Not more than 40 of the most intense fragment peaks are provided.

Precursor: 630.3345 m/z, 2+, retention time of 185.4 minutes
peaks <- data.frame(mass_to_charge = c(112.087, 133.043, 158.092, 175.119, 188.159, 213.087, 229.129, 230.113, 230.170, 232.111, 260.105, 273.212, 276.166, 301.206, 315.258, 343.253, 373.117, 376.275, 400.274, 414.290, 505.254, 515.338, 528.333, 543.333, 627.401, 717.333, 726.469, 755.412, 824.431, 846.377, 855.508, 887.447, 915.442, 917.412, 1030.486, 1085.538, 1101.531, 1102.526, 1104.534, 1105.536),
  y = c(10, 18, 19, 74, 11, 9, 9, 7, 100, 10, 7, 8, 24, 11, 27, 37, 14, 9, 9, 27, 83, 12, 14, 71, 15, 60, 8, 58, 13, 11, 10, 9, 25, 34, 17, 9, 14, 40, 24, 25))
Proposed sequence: (tmt)-LAEPDC(cam)VAR [very strong, 99%]
PTMs: a TMT 6/10/11-plex tag on the N-terminus and carbamidomethylation on C6 | Chemical formula: C50[13C]4H91N14[15N]O17S | Calculated monoisotopic mass: 1258.6543 Da | Precursor error: +0.1 ppm | Bond coverage: 6 of 8 | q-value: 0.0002 | Source protein: adenylate kinase (CHLRE_12g519950v5, A0A2K3D425) | Taxon: Chlamydomonas reinhardtii | Observed mass: 1258.654 Da
Identified fragments: R-NH3 immonium = 112.09, C(cam) immonium = 133.04, y1-NH3 = 158.09, y1 = 175.12, int(PD) = 213.09, y2-NH3 = 229.13, cleaved tag = 230.17, int(C(cam)V-CO) = 232.11, int(C(cam)V) = 260.11, a1 = 315.26, b1 = 343.25, int(PDC(cam)) = 373.12, b2 = 414.29, y4 = 505.25, a3 = 515.34, b3 = 543.33, y6 = 717.33, b5 = 755.41, y7 = 846.38, a6 = 887.45, b6 = 915.44, y8 = 917.41, b8 = 1085.54

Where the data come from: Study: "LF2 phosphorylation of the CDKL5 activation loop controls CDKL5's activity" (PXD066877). In terms of species, the sample is from Chlamydomonas reinhardtii. Protease: trypsin. The peptide ions were fragmented by HCD.